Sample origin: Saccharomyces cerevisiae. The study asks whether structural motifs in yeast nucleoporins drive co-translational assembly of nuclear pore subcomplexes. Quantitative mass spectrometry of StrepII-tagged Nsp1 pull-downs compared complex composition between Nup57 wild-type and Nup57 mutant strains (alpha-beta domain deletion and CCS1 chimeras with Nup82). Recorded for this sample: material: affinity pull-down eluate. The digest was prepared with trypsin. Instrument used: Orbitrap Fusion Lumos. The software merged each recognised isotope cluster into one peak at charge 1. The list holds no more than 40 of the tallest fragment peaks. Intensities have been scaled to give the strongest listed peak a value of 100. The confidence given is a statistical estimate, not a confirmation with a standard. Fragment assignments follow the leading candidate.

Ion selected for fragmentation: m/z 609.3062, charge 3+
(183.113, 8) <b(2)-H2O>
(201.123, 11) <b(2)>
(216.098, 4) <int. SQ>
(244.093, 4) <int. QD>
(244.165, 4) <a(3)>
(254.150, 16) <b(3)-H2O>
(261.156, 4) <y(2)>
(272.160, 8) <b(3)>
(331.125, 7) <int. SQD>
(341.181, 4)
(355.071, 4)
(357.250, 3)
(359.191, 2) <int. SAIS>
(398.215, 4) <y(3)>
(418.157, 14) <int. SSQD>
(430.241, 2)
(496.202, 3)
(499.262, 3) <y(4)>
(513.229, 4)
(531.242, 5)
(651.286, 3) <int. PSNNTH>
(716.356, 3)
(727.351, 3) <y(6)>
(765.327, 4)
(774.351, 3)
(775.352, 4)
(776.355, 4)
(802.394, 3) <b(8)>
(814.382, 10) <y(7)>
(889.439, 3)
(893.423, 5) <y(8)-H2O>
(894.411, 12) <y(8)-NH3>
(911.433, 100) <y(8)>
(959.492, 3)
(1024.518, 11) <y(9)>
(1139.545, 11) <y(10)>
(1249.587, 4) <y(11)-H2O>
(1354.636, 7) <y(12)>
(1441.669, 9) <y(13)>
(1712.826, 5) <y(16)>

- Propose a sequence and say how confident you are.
  LSAISSQDLPSNNTHNK (confidence 99%)

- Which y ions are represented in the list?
  y2, y3, y4, y6, y7, y8, y9, y10, y12, y13 and y16.

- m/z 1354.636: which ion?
  The signal at m/z 1354.636 is annotated y(12): the last 12 residues (SQDLPSNNTHNK), charge 1+.